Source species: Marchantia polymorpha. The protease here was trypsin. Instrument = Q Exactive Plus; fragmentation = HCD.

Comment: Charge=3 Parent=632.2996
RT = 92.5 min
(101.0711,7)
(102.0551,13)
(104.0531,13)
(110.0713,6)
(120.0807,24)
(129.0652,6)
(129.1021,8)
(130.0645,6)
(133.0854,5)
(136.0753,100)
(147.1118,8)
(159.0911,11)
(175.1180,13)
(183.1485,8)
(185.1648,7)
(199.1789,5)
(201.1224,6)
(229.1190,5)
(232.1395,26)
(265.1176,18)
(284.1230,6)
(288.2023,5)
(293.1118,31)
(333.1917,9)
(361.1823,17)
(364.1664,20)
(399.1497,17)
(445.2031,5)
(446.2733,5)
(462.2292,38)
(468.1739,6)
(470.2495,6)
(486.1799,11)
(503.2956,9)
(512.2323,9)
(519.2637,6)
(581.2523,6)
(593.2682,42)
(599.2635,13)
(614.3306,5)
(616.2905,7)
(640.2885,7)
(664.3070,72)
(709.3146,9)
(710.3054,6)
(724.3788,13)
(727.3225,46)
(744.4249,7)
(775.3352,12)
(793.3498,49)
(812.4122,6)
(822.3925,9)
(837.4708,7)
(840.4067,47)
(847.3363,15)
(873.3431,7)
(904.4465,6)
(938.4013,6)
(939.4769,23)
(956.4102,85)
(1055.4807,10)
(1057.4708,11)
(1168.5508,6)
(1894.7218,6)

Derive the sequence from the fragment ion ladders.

Precursor at m/z 632.2996 and 3+, hence neutral mass 1893.877 Da.

For the y series, read from the C-terminus and start from water plus a proton (19.018):
y1 175.1180: +156.1002 = R
y2 232.1395: +57.0215 = G
y3 361.1823: +129.0428 = E
y4 462.2292: +101.0469 = T
y5 593.2682: +131.0390 = M
y6 664.3070: +71.0388 = A
y7 793.3498: +129.0428 = E
y8 956.4102: +163.0604 = Y
y9 1055.4807: +99.0705 = V
y10 1168.5508: +113.0701 = L/I
Gap from the last y ion to MH+: 726.33 = a gap (residues unknown)

b ladder, read from the N-terminal end, beginning with a proton (1.007):
b ion 486.1799: +485.1726 = a gap (residues unknown)
b ion 599.2635: +113.0836 = L/I
b ion 727.3225: +128.0590 = Q
b ion 840.4067: +113.0842 = L/I
b ion 939.4769: +99.0702 = V

Partial sequence: [gap 485.1726]LQLVYEAMTEGR. Any L could be I.

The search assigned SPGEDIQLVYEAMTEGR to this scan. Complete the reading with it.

The gap of 485.1726 is SPGED, calculated 485.176.
Calculated mass 1893.878 Da; observed 1893.877 Da.

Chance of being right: 99%
Ion assignments: 136.08 [imm. Y]; 956.41 [y8]; 664.31 [y6]; 793.35 [y7]; 840.41 [b8]; 727.32 [b7]; 593.27 [y5]; 462.23 [y4]; 293.11 [int(YE)]; 232.14 [y2]; 939.48 [b9]; 265.12 [int(YE-CO)]; 361.18 [y3]; 399.15 [int(PGED)]; 104.05 [imm. M]; 599.26 [b6]; 175.12 [y1]; 102.06 [imm. E]; 775.34 [y7-H2O]; 486.18 [b5]; 1055.48 [y9]; 512.23 [int(PGEDI)]; 709.31 [b7-H2O]; 822.39 [b8-H2O]; 640.29 [int(PGEDIQ)]; 101.07 [imm. Q]; 201.12 [int(DI-CO)]; 284.12 [int(PGE)]; 710.31 [b7-NH3]; 938.40 [y8-H2O]; 581.25 [b6-H2O]; 468.17 [b5-H2O]; 1168.55 [y10]; 812.41 [a8]; 229.12 [int(DI)]; 445.20 [y4-NH3]